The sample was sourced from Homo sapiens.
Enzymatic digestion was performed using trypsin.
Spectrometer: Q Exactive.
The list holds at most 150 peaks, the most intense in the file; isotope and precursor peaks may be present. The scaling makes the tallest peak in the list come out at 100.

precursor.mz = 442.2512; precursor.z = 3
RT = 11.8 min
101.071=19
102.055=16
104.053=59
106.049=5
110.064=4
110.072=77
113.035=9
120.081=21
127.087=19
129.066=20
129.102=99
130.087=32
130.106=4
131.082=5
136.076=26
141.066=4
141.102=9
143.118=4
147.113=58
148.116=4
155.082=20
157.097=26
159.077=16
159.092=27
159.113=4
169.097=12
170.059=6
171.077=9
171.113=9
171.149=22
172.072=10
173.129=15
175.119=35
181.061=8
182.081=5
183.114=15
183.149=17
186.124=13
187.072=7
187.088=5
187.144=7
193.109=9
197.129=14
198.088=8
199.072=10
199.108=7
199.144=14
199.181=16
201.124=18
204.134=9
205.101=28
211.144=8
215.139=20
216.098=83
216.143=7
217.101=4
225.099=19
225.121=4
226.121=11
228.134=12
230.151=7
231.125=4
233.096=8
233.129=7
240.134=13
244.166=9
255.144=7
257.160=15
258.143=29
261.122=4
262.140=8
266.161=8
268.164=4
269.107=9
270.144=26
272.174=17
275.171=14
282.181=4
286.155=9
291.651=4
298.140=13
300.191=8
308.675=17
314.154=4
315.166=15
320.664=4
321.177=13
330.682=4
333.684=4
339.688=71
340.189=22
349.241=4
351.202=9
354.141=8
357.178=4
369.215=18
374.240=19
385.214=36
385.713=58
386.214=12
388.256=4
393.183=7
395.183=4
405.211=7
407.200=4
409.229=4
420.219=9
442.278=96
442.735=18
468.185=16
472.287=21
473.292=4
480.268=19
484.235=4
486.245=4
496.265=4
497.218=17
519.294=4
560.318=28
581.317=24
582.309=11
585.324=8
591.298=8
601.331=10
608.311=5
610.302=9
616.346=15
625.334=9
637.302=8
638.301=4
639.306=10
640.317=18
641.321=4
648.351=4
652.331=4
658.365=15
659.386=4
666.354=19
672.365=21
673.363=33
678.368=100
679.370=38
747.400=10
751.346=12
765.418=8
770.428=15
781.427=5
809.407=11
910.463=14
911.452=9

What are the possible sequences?
- KHTLGEVWVQK (99%)

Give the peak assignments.
y1 (147.11); y2 (275.17); y3 (374.24); y4 (560.32); y5 (659.39); b2 (266.16); b6 (666.35); b6^2 (333.68); b7 (765.42); y1-18 (129.10); y1-17 (130.09); y2-18 (257.16); y2-17 (258.14); y6-18^2 (385.71); b6-18 (648.35); immonium Q (101.07); immonium E (102.06); immonium H (110.07); immonium W (159.09); y1-18 13C (130.11); y1 13C (148.12); y6-18^2 13C (386.21)
Probably co-isolated: TNVVTMPTAHPR, charge 3, m/z 441.90; its peaks: y1 (175.12); b2 (216.10); b3 (315.17); y3 (409.23); y4 (480.27); y5 (581.32); y6 (678.37); y7 (809.41)